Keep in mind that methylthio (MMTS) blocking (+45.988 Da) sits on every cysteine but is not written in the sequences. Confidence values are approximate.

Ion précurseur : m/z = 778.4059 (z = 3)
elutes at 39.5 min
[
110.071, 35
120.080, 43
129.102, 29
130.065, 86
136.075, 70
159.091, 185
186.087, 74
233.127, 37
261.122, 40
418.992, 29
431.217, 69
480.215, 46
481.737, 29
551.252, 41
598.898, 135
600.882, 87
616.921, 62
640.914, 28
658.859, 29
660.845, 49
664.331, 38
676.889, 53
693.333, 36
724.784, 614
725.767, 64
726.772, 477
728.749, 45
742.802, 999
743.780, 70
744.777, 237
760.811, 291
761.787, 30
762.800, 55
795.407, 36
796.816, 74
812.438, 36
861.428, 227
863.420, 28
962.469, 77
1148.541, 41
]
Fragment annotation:
- 693.333: y6
- 861.428: y8
- 431.217: y8++
- 962.469: y9
- 481.737: y9++
- 1148.541: y10
- 186.087: b2
- 812.438: b8
- 129.102: y1-H2O
- 795.407: b8-NH3
- 136.075: immonium Y
- 159.091: immonium W
Putative peptide: ANLGLELTPYLWTPATWMAGK, probability 90%
Monoisotopic mass: 2332.1926 Da
Error: +1.4 ppm
Cleavages seen: 6 of 20
Observed mass: 2332.196 Da
Order not fixed by the main ion series: A1-N2, L3-T8, P9-L11, P14-A15, T16-K21

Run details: Proteins were digested with trypsin. Acquisition details: instrument Orbitrap Exploris 480, fragmentation HCD.